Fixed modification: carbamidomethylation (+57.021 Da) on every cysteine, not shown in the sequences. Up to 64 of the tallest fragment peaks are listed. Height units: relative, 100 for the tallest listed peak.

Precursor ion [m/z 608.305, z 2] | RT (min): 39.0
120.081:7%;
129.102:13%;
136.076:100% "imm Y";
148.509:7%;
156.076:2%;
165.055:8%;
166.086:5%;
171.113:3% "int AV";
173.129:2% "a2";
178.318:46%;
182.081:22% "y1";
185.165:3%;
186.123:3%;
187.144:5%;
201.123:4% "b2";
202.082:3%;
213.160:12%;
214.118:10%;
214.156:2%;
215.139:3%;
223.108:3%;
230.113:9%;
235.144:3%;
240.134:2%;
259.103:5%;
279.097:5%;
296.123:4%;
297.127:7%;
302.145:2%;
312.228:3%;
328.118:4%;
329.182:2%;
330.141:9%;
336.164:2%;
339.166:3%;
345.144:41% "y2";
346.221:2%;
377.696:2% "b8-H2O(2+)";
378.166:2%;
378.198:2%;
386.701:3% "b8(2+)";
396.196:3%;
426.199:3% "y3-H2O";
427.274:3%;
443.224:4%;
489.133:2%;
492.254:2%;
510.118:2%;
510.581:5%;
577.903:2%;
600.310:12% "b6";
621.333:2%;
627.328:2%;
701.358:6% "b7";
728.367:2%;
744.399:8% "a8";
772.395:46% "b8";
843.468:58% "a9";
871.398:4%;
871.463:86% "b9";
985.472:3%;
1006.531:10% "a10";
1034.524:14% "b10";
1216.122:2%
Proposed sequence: SLRAGDTAVYY, almost certain, 99%
Mods: none | Intensity explained: 64% | Bond coverage: 6 of 10 | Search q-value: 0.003 | Species: Homo sapiens

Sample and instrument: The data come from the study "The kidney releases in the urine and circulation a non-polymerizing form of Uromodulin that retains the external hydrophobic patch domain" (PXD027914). This one is from Homo sapiens. The study asks whether a non-polymerizing form of uromodulin that keeps the external hydrophobic patch (THP+EHP) exists in urine and serum. Uromodulin was immunoprecipitated from human urine (after removing polymerizing THP) or from serum and digested with trypsin or chymotrypsin to map its C terminus by LC-MS/MS with different fragmentation modes. The sample: method: Orbitrap Fusion Lumos, chymotrypsin digest, EThcD. Cleavage enzyme: chymotrypsin. Ions fragmented via HCD.